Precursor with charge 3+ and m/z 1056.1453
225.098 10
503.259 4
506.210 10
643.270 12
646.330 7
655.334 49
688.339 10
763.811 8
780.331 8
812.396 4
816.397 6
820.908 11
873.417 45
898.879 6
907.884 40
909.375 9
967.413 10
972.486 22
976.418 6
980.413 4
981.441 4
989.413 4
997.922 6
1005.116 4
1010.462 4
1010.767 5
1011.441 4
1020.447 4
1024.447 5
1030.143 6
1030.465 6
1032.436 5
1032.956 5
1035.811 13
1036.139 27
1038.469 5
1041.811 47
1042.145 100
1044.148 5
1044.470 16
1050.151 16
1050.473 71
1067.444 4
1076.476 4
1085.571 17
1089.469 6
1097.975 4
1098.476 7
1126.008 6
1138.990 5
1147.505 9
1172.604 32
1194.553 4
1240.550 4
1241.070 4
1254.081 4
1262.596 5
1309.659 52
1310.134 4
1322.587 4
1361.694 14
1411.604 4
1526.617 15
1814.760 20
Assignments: y_5 503.26, y_7 +GQ 688.34, y_8 +Q 816.40, y_9 +G 873.42, y_10 +V 972.49, y_11 +L 1085.57, y_12 +S 1172.60, y_13 +H 1309.66, y_13++ 655.33, y_16++ +SSR[Deamidated] 820.91, y_29+++ 1010.46, b_2 +HS 225.10, b_5 +GSH 506.21, b_6 +H 643.27, b_7 +H 780.33, b_8 +E 909.38, b_9 +A 980.41, b_10 +S 1067.44, b_13 +SWA 1411.60, b_14 +D 1526.62, b_14++ 763.81, b_18++ 997.92, b_20++ +SL 1097.98, b_21++ +V 1147.51, y_13-H2O++ 646.33, y_16-NH3++ 812.40, y_24-NH3++ 1254.08, y_25-NH3++ 1322.59, b_18-NH3++ 989.41, b_19-H2O++ 1032.44, b_20-NH3++ 1089.47, b_21-NH3++ 1138.99, precursor-H2O+++ 1050.15, precursor-NH3+++ 1050.47, b_20++ isotope 1098.48
Proposed peptide: HSGSHHHEASSWADSSR[Deamidated]HSLVGQGQSSGPR
Confidence: highly likely
Formula: C129H192N48O47
Theoretical neutral mass: 3165.4109 Da
Share of listed intensity explained: 56%
Cleavages seen: 18 of 29
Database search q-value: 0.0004
Protein: Filaggrin (FLG, P20930)
Organism: Homo sapiens
Observed mass: 3165.414 Da

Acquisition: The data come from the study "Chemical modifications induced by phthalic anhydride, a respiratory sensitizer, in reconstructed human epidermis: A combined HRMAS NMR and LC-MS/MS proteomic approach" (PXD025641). The sample material stems from Homo sapiens. Sample details: material: reconstructed human epidermis. Proteins were digested with trypsin. The peptides were measured on Q Exactive HF.